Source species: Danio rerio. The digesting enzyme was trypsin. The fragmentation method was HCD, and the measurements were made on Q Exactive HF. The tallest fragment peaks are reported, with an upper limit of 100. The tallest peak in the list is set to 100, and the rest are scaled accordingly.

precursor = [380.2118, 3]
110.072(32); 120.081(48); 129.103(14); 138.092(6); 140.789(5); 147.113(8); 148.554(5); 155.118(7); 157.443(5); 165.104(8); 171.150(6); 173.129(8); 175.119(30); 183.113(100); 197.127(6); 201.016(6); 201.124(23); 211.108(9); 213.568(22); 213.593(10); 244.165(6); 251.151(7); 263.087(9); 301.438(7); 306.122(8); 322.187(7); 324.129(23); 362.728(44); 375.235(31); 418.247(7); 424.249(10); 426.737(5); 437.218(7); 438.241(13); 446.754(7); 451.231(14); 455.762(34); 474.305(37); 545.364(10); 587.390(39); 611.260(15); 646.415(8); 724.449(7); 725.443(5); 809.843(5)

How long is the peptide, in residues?
10 amino acid residues.

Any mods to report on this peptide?
No.

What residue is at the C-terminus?
Arginine, R.

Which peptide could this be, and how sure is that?
1) EVGEHLVSIR (99%)

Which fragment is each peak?
y1 = 175.119, y3 = 375.235, y4 = 474.305, y5 = 587.390, y6 = 724.449, y6 2+ = 362.728, y8 2+ = 455.762, y7-H2O 2+ = 418.247, y8-H2O 2+ = 446.754, b2-H2O = 211.108, a2 = 201.124, internal HL = 251.151, internal GEH-H2O = 306.122, internal GEH = 324.129, internal GEHL = 437.218, H immonium = 110.072

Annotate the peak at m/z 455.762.
The ion at m/z 455.762 is y8 2+, corresponding to the last 8 residues (GEHLVSIR), charge 2+.

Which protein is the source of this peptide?
Filamin-B isoform X1 (flnba, A0AC58GU10), residues 1971 to 1980.

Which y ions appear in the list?
y1, y3, y4, y5, y6 and y8.

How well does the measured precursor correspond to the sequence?
Theory gives m/z 380.2120; the error is then -0.6 ppm.